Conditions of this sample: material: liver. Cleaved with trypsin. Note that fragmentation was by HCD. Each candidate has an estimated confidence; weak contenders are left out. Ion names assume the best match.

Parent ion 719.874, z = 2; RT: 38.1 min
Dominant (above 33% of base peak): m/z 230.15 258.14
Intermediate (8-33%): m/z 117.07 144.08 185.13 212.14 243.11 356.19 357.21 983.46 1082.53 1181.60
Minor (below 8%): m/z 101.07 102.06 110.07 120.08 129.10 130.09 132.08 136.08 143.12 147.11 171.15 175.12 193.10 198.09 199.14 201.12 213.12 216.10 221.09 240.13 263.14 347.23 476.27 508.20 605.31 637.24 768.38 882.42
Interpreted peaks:
102.06: E immonium
117.07: a1
129.10: y1-H2O
130.09: y1-NH3
136.08: Y immonium
147.11: y1
171.15: int(VV-CO)
198.09: int(TN-H2O)
199.14: int(VV)
201.12: int(VT)
216.10: int(TN)
230.15: a2
240.13: b2-H2O
258.14: b2
347.23: y3
357.21: b3
476.27: y4
508.20: int(TNYE)
605.31: y5
768.38: y6
882.42: y7
983.46: y8
1082.53: y9
1181.60: y10
Potential peptides:
* (+57.02)-SIVVTNYEESIK	65%